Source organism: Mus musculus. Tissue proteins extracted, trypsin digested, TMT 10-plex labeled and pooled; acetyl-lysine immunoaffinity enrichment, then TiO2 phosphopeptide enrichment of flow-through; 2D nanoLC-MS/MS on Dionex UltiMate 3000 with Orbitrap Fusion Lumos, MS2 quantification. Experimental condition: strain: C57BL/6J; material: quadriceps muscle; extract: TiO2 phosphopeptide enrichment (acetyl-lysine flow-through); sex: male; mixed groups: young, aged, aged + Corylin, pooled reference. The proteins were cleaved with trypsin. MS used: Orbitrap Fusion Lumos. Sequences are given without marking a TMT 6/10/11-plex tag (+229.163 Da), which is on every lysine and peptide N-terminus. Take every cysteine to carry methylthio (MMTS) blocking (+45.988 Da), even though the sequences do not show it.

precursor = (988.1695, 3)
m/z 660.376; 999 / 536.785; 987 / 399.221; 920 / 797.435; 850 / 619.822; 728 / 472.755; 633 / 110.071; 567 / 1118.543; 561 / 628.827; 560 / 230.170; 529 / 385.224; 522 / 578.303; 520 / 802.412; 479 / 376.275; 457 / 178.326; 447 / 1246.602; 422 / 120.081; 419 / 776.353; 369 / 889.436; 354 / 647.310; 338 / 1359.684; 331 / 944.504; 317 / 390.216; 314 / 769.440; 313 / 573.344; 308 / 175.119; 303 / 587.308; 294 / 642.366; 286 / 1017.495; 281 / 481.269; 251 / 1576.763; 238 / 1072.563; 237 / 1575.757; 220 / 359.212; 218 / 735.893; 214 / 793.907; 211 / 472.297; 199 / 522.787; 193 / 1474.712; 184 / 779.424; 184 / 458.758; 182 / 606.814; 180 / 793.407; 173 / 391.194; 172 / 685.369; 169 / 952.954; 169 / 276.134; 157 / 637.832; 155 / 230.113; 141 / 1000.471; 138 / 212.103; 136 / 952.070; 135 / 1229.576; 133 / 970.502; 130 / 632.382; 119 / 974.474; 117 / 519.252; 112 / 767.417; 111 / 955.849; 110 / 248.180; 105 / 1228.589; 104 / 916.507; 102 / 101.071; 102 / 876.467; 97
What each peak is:
mz,ion
101.071,imm. Q
110.071,imm. H
120.081,imm. F
175.119,y1
212.103,internal QT-H2O
230.113,internal QT
230.170,whole tag
276.134,internal FQ
359.212,b1
390.216,b5-H2O++
391.194,y3
399.221,b5++
472.297,b2
472.755,b6++
519.252,y4
536.785,b7++
573.344,b3
578.303,b8-H2O++
587.308,b8++
628.827,b9-H2O++
632.382,a4
637.832,b9++
642.366,b4-H2O
647.310,y5
660.376,b4
685.369,b10-H2O++
735.893,b11-H2O++
769.440,a5
776.353,y6
779.424,b5-H2O
793.407,b12-H2O++
793.907,b12-H2O++ isotope
797.435,b5
802.412,b12++
889.436,y7
916.507,a6
944.504,b6
1000.471,y8-NH3
1017.495,y8
1072.563,b7
1118.543,y9
1228.589,y10-H2O
1229.576,y10-NH3
1246.602,y10
1359.684,y11
1474.712,y12
1575.757,y13
1576.763,y13 isotope
Best hit: EITSHFQTTLTDIQTQIEQQSER
Estimated confidence: 99%
Mods: only the fixed ones | Molecular formula: C123[13C]4H205N34[15N]O46 | Calculated mass: 2961.4882 Da | Precursor mass error: -0.5 ppm | Explained intensity: 80% | Backbone bonds with an ion: 21 of 22 | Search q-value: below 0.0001 | Species: Mus musculus | Observed mass: 2961.487 Da | Order taken from the database: S21-E22